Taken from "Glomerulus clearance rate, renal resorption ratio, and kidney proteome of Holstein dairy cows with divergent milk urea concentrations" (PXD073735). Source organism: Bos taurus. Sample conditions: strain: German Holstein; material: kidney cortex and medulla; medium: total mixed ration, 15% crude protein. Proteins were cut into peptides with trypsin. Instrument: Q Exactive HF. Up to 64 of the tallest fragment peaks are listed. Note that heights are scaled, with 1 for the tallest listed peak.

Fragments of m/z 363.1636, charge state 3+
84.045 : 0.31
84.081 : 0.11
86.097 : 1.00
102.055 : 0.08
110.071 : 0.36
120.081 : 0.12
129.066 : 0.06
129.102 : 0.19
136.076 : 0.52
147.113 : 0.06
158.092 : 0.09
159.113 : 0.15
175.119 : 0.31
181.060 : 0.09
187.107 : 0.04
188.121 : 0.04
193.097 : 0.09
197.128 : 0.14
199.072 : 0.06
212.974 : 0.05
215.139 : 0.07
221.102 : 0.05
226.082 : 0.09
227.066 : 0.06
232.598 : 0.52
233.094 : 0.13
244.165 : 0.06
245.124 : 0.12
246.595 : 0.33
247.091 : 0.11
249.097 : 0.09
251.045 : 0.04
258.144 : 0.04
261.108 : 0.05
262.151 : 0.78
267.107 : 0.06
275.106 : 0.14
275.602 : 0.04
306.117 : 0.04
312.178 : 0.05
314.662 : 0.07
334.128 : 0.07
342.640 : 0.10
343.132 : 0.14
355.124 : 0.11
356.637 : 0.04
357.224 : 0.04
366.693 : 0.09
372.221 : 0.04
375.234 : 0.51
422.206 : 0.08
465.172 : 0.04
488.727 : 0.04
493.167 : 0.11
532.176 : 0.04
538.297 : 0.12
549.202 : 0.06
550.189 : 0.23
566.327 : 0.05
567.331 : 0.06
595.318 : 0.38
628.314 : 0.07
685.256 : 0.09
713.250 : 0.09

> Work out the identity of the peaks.
84.045: a1, 86.097: imm. L/I, 102.055: imm. E, 110.071: imm. H, 136.076: imm. Y, 158.092: y1-NH3, 175.119: y1, 188.121: y3++, 199.072: a2, 227.066: b2, 245.124: y2-NH3, 247.091: b4++, 249.097: internal-EH-H2O, 262.151: y2, 267.107: internal-EH, 357.224: y3-H2O, 366.693: y6++, 375.234: y3, 422.206: y7-H2O++, 465.172: a4, 488.727: y8++, 493.167: b4, 532.176: b5-H2O, 538.297: y4, 550.189: b5, 595.318: y5, 685.256: a6, 713.250: b6

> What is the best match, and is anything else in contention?
(pyro)-QDEHGYISR
Confidence in the match: secure

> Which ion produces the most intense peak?
That peak, m/z 86.097, is imm. L/I: the immonium ion of leucine or isoleucine.